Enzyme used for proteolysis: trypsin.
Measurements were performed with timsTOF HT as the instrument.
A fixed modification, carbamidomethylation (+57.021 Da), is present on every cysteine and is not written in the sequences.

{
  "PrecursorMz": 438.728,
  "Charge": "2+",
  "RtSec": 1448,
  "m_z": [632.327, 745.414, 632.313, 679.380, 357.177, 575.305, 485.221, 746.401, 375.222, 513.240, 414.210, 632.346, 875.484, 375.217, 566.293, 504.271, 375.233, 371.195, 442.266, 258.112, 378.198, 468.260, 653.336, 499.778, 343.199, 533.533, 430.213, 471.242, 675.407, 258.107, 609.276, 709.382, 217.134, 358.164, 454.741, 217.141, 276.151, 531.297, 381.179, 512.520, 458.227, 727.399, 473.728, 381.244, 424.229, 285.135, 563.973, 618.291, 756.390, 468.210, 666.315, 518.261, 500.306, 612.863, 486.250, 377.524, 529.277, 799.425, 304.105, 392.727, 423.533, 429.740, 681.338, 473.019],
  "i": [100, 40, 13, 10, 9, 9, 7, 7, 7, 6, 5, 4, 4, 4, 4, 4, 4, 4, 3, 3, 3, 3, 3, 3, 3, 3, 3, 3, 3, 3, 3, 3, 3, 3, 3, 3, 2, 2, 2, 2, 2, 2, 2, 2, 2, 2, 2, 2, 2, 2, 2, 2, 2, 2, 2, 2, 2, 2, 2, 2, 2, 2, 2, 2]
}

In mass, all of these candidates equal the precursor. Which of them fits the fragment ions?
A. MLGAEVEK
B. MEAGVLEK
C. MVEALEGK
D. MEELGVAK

Option A. b and y ions matched: 6 for A, 2 for B, 1 for C and 1 for D.

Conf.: almost certain, 99%
Peak identities:
217.134	a2
258.107	internal GAE
276.151	y2
357.177	internal GAEV
358.164	internal EVE
371.195	internal LGAE
375.222	y3
430.213	prec-NH3++
486.250	y4-H2O
504.271	y4
575.305	y5
632.327	y6
727.399	y7-H2O
745.414	y7